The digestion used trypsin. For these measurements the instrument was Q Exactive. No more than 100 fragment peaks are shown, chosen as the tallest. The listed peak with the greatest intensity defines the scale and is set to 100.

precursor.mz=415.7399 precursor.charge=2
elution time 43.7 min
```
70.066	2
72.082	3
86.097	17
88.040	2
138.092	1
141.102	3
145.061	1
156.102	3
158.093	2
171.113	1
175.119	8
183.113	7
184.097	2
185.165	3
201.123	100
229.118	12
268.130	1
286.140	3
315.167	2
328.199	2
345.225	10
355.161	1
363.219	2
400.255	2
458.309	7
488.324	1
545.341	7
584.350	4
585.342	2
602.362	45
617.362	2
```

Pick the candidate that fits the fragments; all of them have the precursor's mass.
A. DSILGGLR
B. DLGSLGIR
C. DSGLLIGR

Candidate B. b and y ions that find a matching peak: 2 for A, 7 for B and 3 for C.

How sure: 99%
Labelled peaks: 86.097 immonium L/I, 88.040 a1, 145.061 internal GS, 158.093 y1-17, 171.113 internal LG, 175.119 y1, 201.123 a2, 229.118 b2, 268.130 b3-18, 286.140 b3, 315.167 internal GSLG, 328.199 y3-17, 345.225 y3, 355.161 b4-18, 458.309 y4, 545.341 y5, 584.350 y6-18, 602.362 y6